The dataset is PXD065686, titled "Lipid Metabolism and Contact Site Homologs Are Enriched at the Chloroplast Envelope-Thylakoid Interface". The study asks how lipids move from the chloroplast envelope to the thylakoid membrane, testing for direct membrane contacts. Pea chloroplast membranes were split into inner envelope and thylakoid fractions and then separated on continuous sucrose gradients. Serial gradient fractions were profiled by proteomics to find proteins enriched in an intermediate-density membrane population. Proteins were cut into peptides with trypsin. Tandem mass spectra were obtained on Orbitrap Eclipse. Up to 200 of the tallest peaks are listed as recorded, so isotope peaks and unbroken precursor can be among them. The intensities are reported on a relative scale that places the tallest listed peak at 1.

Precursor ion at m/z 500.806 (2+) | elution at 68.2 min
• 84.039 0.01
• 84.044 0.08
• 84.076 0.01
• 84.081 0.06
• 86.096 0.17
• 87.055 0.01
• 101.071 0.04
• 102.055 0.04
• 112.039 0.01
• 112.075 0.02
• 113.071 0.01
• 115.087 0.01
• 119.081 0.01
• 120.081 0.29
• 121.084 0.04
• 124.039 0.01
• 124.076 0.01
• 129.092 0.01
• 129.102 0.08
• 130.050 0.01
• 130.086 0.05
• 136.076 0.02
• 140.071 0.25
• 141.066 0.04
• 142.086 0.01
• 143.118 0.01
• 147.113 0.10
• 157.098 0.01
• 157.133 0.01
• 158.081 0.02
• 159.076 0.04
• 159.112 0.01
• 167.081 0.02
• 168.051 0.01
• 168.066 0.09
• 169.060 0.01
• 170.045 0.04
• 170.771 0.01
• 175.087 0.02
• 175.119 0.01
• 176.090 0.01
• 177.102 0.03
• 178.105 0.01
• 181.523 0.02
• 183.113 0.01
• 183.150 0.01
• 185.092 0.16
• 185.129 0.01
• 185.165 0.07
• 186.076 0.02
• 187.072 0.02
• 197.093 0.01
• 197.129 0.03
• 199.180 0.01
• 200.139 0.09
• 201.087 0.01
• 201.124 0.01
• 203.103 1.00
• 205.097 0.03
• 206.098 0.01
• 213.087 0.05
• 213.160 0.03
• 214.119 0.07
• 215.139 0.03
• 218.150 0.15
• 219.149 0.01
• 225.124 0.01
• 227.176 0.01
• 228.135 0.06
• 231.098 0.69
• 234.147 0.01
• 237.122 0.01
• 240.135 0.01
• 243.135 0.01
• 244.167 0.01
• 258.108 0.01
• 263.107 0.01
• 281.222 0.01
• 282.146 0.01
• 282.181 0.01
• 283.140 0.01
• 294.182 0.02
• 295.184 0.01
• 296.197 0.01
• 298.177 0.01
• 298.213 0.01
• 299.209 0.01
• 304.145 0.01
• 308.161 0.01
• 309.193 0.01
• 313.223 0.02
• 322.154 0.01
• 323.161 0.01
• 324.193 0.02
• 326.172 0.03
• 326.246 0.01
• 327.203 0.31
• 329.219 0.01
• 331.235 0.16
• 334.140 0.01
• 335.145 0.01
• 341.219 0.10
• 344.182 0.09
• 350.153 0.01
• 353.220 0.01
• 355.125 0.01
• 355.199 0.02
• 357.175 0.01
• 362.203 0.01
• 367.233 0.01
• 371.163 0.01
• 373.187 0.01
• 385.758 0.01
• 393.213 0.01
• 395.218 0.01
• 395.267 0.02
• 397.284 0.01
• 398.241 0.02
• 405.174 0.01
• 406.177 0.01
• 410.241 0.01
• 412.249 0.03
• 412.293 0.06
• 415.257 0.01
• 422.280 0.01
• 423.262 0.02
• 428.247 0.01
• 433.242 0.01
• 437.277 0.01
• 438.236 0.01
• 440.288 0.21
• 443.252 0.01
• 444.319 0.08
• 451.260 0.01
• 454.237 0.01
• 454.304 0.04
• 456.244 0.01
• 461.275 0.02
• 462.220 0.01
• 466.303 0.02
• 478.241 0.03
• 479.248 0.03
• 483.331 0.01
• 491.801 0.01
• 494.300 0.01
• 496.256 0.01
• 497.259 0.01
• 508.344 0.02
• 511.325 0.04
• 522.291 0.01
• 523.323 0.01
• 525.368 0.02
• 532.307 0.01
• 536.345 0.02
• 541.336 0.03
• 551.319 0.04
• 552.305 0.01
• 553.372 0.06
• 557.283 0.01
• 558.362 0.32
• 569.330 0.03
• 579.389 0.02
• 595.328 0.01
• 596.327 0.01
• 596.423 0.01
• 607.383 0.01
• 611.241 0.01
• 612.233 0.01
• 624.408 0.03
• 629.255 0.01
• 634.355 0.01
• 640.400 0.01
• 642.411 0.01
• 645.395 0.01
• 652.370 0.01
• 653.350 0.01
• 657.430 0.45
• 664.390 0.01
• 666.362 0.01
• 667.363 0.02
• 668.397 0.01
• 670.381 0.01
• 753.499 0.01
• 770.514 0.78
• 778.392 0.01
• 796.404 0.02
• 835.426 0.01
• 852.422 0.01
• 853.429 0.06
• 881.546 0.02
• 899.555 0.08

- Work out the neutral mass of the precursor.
  Subtract 1.00728 from the m/z and multiply the result by 2: 999.597 Da.

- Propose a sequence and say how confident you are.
  TELVNLLAK
Probability: 0.99

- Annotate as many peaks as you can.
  {"84.04": "imm E-H2O", "84.08": "imm K-NH3", "86.10": "imm L/I", "87.06": "imm N", "102.06": "imm E", "129.10": "y1-H2O", "130.09": "y1-NH3", "147.11": "y1", "157.13": "int. LA-CO", "185.13": "int. LA", "185.17": "int. LV-CO", "199.18": "int. LL-CO", "200.14": "y2-H2O", "201.12": "y2-NH3", "203.10": "a2", "213.09": "b2-H2O", "213.16": "int. LV", "214.12": "int. VN", "215.14": "int. EL-CO", "218.15": "y2", "225.12": "int. EL-H2O", "227.18": "int. LL", "228.14": "int. NL", "231.10": "b2", "243.14": "int. EL", "298.21": "int. LLA", "313.22": "y3-H2O", "326.17": "b3-H2O", "327.20": "int. LVN", "329.22": "y6^2", "331.24": "y3", "341.22": "int. NLL", "344.18": "b3", "385.76": "y7^2", "415.26": "a4", "440.29": "int. LVNL", "443.25": "b4", "444.32": "y4", "456.24": "int. ELVN", "491.80": "precursor-H2O^2", "541.34": "y5-NH3", "558.36": "y5", "640.40": "y6-NH3", "652.37": "b6-H2O", "653.35": "b6-NH3", "657.43": "y6", "670.38": "b6", "770.51": "y7", "881.55": "y8-H2O", "899.56": "y8"}

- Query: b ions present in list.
  b2, b3, b4 and b6.

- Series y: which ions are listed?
  y1, y2, y3, y4, y5, y6, y7 and y8.

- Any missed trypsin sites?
  Missed sites: 0.